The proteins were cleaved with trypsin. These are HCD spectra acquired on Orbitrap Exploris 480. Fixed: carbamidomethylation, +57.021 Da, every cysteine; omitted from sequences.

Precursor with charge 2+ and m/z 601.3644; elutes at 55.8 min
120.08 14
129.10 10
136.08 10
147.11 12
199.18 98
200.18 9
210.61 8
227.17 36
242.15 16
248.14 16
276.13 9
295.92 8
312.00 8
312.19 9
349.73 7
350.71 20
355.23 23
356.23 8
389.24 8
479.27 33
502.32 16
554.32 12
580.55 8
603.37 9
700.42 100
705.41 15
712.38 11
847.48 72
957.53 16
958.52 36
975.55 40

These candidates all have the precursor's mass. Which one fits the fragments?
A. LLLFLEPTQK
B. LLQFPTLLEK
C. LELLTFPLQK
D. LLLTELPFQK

Choose B, LLQFPTLLEK. Matched b and y fragment ions: 3 for A, 10 for B, 1 for C and 3 for D.

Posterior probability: 0.99
Peak annotations: 120.08: imm(F) | 129.10: y1-H2O+ | 147.11: y1+ | 199.18: a2+ | 200.18: a2+ isotope | 227.17: b2+ | 242.15: int(LQ) | 312.19: int(PTL) | 350.71: y6++ | 355.23: b3+ | 389.24: y3+ | 479.27: y8-H2O++ | 502.32: y4+ | 554.32: int(PTLLE) | 603.37: y5+ | 700.42: y6+ | 847.48: y7+ | 957.53: y8-H2O+ | 958.52: y8-NH3+ | 975.55: y8+